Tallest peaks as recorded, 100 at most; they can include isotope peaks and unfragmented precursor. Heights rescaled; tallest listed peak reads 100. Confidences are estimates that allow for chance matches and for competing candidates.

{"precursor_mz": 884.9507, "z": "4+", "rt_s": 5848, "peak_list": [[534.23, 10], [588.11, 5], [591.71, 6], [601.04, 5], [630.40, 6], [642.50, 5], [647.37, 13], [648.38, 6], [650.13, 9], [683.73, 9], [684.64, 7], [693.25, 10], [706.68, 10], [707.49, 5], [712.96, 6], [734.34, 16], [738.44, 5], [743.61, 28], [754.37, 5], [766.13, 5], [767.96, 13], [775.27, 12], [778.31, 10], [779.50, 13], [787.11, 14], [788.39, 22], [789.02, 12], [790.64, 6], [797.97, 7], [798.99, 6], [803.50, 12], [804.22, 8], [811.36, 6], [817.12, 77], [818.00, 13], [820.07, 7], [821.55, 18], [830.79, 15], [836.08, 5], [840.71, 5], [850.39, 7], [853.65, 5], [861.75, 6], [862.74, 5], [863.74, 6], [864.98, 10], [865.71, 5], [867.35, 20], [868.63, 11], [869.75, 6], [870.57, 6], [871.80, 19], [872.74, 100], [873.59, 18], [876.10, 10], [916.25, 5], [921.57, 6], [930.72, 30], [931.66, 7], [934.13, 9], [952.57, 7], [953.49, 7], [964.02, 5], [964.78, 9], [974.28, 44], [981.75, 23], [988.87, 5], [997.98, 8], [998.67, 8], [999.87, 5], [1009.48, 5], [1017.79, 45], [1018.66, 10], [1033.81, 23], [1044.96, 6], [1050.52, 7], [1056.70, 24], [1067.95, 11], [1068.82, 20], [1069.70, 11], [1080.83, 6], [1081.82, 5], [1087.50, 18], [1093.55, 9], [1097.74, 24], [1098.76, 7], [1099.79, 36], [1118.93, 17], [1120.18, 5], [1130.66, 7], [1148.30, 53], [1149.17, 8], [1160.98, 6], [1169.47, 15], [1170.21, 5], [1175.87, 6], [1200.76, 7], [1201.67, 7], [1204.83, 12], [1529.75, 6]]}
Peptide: [Carbamidomethyl]-ALEYLKPGASITTTSSVQGYNPSPILHDYAASK (low); or ALE[Carbamidomethyl]YLKPGASITTTSSVQGYNPSPILHDYAASK (very low)
The doubt is over which residue is modified.
Observed mass: 3535.774 Da
Identified fragments, taking the likeliest candidate: b(5) at 647.37, b(5) isotope at 648.38, y(12)++ or y(18)+++ at 650.13, y(15)++ at 817.12, b(16)-H2O++ at 830.79, b(7) at 872.74, b(7) isotope at 873.59, y(17)++ at 930.72, y(18)++ at 974.28, b(19)++ at 981.75, y(9) or y(19)++ at 1017.79, y(30)+++ at 1056.70, y(10)-NH3 at 1097.74, y(10)-NH3 isotope at 1098.76, y(21)++ at 1118.93, y(22)++ at 1169.47, b(11) at 1200.76, y(11) at 1201.67

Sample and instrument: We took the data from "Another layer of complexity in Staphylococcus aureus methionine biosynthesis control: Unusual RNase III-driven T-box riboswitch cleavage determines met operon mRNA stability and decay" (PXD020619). Sample source (organism): Staphylococcus aureus subsp. aureus str. Newman. Digestion: trypsin. Precursor fragmentation: CID. Fragment tolerance: 0.5 m/z.